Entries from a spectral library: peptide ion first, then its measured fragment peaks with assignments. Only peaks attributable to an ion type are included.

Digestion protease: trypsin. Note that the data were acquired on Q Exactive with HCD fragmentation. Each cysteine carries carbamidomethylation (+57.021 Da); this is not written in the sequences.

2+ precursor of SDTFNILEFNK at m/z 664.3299
120.0807   100% (immonium F) | 129.1021   57% (y1-H2O) |
130.0861   18% (y1-NH3) | 147.1125   33% (y1) |
175.0710   27% (a2) | 200.1391   23% (internal NI-CO) |
203.0658   56% (b2) | 215.1386   13% (internal LE-CO) |
221.1280   39% (internal TF-CO) | 228.1338   20% (internal NI) |
243.1333   21% (internal LE) | 244.1281   12% (y2-NH3) |
249.1228   20% (internal TF) | 261.1552   45% (y2) |
262.1181   24% (internal FN) | 286.1027   32% (b3-H2O) |
304.1133   33% (b3) | 363.1652   14% (internal TFN) |
408.2230   48% (y3) | 519.2551   15% (y4-H2O) |
537.2657   30% (y4) | 650.3501   47% (y5) |
763.4330   16% (y6) | 877.4760   28% (y7)
Match probability: 0.99